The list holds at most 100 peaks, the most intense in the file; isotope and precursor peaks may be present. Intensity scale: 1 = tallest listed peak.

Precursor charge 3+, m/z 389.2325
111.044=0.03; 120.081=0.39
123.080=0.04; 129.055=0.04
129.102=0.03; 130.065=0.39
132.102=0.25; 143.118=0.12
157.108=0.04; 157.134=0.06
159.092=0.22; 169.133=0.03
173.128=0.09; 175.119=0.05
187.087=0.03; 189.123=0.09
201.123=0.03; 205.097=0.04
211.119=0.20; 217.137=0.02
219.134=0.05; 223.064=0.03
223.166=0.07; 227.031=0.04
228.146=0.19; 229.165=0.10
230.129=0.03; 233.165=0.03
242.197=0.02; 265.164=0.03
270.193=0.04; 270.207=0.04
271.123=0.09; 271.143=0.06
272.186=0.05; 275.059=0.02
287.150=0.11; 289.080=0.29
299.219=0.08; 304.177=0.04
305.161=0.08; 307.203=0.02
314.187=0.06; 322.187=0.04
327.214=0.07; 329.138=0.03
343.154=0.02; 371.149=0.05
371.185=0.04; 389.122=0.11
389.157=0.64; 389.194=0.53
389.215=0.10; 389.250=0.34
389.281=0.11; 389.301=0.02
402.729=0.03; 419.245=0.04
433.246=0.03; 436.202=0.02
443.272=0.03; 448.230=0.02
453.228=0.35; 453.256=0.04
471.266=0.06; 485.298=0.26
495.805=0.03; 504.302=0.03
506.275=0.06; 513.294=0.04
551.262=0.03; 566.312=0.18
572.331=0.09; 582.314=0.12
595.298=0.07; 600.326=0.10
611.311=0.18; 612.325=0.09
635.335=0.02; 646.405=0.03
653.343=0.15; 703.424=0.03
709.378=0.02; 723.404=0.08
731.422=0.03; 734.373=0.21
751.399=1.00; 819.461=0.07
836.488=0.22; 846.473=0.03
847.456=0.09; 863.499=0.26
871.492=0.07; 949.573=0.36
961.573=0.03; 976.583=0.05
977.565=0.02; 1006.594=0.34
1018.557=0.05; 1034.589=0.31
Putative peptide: FRFSGRILGL (0.99)
Elemental formula: C55H88N16O12
Monoisotopic mass: 1164.6768 Da
Mass error: -0.9 ppm
Intensity explained: 30%
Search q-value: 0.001
Residues the ladder does not order: F1-R2, F3-G5
Fragment matches: 751.399: b(6), 120.081: immonium F, 949.573: a(8), 1006.594: a(9), 1034.589: b(9), 132.102: y(1), 734.373: b(6)-NH3, 287.150: b(2)-NH3, 847.456: b(7)-NH3, 189.123: y(2), 723.404: a(6), 595.298: b(5), 304.177: b(2), 846.473: b(7)-H2O, 448.230: int(RFSG), 977.565: b(8)
Probable co-eluting peptide: ARVWSLMRF, charge 3, m/z 389.21; its peaks: 228.146: b(2), 322.187: y(2), 327.214: b(3), 453.228: y(3), 513.294: b(4), 566.312: y(4), 600.326: b(5), 653.343: y(5)

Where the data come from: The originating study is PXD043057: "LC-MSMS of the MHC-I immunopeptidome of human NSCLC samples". Sample source (organism): Homo sapiens. Conditions of this sample: material: lung tumor tissue; clinical group: non-small cell lung carcinoma; extract: MHC class I immunoprecipitation (W6/32), eluted peptides. Digestion enzyme: none used. Measurements were performed with orbitrap as the instrument.